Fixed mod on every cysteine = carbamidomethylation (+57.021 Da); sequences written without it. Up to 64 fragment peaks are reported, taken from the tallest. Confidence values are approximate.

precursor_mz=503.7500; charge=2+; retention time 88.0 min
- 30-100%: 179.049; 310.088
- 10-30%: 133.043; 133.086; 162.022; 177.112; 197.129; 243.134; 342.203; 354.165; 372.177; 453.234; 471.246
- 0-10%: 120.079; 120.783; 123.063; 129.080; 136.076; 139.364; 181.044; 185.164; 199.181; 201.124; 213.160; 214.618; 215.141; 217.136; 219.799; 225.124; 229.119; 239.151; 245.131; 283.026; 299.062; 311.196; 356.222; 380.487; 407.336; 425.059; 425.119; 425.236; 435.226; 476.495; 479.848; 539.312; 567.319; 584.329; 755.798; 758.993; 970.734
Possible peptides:
* ELEVLLMC, probability 0.99
Mods: only the fixed ones; Calculated mass: 1005.4875 Da; Share of listed intensity explained: 63%; Bond coverage: 6 of 7; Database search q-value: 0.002; Measured neutral mass: 1005.485 Da; Cleavage: one end was not made by the enzyme; Residues the ladder does not order: E1-L2
Annotated peaks: 179.05 -> y(1), 310.09 -> y(2), 243.13 -> b(2), 372.18 -> b(3), 471.25 -> b(4), 584.33 -> b(5), 225.12 -> b(2)-H2O, 354.17 -> b(3)-H2O, 453.23 -> b(4)-H2O, 215.14 -> a(2), 185.16 -> internal VL-CO, 201.12 -> internal EV-CO, 213.16 -> internal VL, 217.14 -> internal LM-CO, 229.12 -> internal EV, 245.13 -> internal LM, 342.20 -> internal LEV, 133.04 -> immonium C(cam)

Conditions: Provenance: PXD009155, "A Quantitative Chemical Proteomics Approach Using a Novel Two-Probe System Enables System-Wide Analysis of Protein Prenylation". The study covers Homo sapiens and Mus musculus. Protein digestion was performed with trypsin. The instrument used was Q Exactive.